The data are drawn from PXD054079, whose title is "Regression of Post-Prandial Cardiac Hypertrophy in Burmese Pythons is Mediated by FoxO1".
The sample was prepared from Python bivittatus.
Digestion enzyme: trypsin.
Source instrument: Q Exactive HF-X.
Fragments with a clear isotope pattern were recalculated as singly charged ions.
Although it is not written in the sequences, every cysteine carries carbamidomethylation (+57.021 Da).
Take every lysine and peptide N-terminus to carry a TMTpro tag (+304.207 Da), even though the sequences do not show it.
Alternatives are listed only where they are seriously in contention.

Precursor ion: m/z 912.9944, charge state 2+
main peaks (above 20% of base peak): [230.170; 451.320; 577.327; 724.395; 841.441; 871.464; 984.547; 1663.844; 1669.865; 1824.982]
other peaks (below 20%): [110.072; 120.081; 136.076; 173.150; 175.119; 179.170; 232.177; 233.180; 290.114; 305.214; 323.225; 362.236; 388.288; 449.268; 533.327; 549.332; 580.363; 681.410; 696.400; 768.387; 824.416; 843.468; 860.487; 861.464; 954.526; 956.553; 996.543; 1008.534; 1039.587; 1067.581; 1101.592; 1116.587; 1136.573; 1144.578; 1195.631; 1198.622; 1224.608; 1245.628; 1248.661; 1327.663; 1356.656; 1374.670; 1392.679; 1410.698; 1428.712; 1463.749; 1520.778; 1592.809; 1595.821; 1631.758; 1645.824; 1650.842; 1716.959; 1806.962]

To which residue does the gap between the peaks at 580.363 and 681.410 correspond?
The gap is 101.047, which matches threonine (T), residue mass 101.048.

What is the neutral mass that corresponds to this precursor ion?
The value is 1823.974 Da, the product of (m/z − 1.00728) and 2.

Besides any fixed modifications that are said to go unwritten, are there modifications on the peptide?
No modifications to list.

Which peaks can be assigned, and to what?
{"451.320": "y1+ +K", "580.363": "y2+ +E", "681.410": "y3+ +T", "841.441": "y4+ +C", "954.526": "y5+ +I", "1101.592": "y6+ +F", "1248.661": "y7+ +F", "1463.749": "y9+ +SQ", "362.236": "b1+ +G", "449.268": "b2+ +S", "577.327": "b3+ +Q", "724.395": "b4+ +F", "871.464": "b5+ +F", "984.547": "b6+ +I", "1144.578": "b7+ +C", "1245.628": "b8+ +T", "1374.670": "b9+ +E", "824.416": "y4-NH3+", "1356.656": "b9-H2O+", "549.332": "a3+", "696.400": "a4+", "843.468": "a5+", "956.553": "a6+", "1116.587": "a7+", "1824.982": "parent+", "120.081": "imm(F)", "305.214": "tag ion"}

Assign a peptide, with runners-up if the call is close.
GSQFFICTEK
Conf.: almost certain
Other possibilities: none in contention

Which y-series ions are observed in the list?
y1, y2, y3, y4, y5, y6, y7 and y9.

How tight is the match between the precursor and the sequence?
Theory gives m/z 912.9941; the error is then +0.3 ppm.

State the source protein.
Peptidyl-prolyl cis-trans isomerase (PPIA, A0A9F2QTF1), residues 109 to 118.

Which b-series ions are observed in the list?
b1, b2, b3, b4, b5, b6, b7, b8 and b9.